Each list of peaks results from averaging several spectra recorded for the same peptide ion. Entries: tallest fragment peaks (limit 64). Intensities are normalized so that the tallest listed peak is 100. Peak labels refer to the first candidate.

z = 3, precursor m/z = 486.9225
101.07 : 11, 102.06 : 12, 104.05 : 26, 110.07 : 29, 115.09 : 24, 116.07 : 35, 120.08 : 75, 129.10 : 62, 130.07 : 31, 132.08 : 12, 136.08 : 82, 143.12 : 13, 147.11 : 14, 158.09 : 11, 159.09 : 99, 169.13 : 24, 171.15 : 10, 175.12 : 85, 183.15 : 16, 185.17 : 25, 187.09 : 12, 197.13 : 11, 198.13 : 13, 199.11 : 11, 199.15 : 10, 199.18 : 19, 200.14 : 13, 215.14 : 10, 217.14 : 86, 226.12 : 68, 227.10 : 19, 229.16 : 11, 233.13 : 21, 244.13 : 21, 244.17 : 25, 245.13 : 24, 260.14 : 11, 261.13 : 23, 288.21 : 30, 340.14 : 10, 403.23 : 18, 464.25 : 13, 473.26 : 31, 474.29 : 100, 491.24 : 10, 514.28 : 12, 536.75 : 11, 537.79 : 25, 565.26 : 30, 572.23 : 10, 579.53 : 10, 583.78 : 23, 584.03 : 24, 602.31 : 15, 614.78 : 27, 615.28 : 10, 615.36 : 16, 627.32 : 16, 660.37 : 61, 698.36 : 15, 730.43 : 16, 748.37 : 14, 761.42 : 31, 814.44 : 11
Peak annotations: {"imm. F": 120.08, "imm. Y": 136.08, "y1-NH3": 158.09, "imm. W": 159.09, "y1": 175.12, "y2": 288.21, "b4": 464.25, "y3": 474.29, "b5": 627.32, "y4": 660.37, "b6": 698.36, "y5": 761.42, "y6-H2O": 814.44}
Peptide matches:
1. KFSTYATWWIR: 0.99
Modified residues: none | Molecular formula: C72H99N17O16 | Calculated mass: 1457.7456 Da | Share of listed intensity explained: 37% | Protein: RNA polymerase sigma factor RpoD (rpoD, P00579) | Stretches of unproven order: K1-T4

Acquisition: The material is from Escherichia coli. Fragmentation = HCD.